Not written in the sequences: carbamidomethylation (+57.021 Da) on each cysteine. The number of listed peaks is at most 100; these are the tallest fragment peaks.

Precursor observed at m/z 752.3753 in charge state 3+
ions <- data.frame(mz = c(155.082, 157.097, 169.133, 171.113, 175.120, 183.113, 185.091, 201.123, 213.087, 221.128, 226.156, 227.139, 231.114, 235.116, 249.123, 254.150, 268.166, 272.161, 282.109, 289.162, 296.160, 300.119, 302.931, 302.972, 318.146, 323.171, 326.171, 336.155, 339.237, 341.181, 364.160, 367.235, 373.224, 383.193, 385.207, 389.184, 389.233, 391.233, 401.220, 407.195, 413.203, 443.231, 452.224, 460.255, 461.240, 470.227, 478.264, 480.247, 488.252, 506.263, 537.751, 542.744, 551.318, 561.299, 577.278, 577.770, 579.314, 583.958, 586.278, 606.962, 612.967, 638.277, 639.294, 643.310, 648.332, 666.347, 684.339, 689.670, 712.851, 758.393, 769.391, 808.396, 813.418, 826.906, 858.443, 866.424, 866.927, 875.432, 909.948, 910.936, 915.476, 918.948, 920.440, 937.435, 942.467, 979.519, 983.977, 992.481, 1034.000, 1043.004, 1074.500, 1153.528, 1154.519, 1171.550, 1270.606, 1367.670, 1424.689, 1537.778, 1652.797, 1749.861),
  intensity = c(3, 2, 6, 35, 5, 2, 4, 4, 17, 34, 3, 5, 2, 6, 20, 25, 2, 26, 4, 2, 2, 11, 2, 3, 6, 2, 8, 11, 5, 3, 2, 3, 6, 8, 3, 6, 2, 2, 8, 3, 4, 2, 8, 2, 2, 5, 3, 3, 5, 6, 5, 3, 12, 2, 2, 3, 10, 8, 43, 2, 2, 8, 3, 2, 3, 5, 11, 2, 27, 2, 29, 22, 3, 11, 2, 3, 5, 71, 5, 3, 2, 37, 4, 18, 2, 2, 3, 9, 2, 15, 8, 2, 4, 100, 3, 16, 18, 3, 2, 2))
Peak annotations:
- y1 +R, 175.120
- y2 +N, 289.162
- y3 +Y, 452.224
- y7, 808.396
- y8 +E, 937.435
- y9 +H, 1074.500
- y9++, 537.751
- y10 +P, 1171.550
- y10++, 586.278
- y12 +PV, 1367.670
- y12++, 684.339
- y13 +G, 1424.689
- y13++, 712.851
- y14 +L, 1537.778
- y14++, 769.391
- y15 +D, 1652.797
- y15++, 826.906
- y16 +P, 1749.861
- y16++, 875.432
- y17++ +S, 918.948
- y18++ +F, 992.481
- y19++ +T, 1043.004
- b2 +AV, 171.113
- b3 +T, 272.161
- b5 +FS, 506.263
- b19++, 983.977
- y10-NH3, 1154.519
- y10-H2O++, 577.278
- y10-NH3++, 577.770
- y16-H2O++, 866.424
- y17-H2O++, 909.948
- y19-H2O++, 1034.000
- b3-H2O, 254.150
- b4-H2O, 401.220
- b5-H2O, 488.252
- b8-H2O, 813.418
- a5, 478.264
- int. GP, 155.082
- int. SP-CO, 157.097
- int. VT-H2O, 183.113
- int. SP, 185.091
- int. VT, 201.123
- int. PD, 213.087
- int. TF-CO, 221.128
- int. TF-H2O, 231.114
- int. TF, 249.123
- int. LGP, 268.166
- int. SPD-H2O, 282.109
- int. SPD, 300.119
- int. TFS-H2O, 318.146
- int. PDL, 326.171
- int. TFS, 336.155
- int. PHE, 364.160
- int. LGPV, 367.235
- int. PDLG, 383.193
- int. SPDL, 413.203
- int. PDLGP, 480.247
- int. PDLGPV, 579.314
- y16-H2O++ 13C, 866.927
Sequence: AVTFSPDLGPVPHEGLGEYNR [0.99]
Modifications: none | Elemental formula: C101H151N27O32 | Theoretical neutral mass: 2254.1018 Da | Share of listed intensity explained: 84% | Source protein: Calmodulin-regulated spectrin-associated protein 3 (CAMSAP3, Q9P1Y5) | Neutral mass: 2254.104 Da | Residues the ladder does not order: A1-V2, P10-V11, G15-E18

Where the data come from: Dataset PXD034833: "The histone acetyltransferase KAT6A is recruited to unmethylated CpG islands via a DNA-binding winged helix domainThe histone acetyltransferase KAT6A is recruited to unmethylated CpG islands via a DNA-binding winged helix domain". Origin (species): Homo sapiens. Conditions of this sample: strain: HEK293; material: cells; extract: FLAG immunoprecipitation. Enzyme: trypsin. Measured on Q Exactive HF (HCD).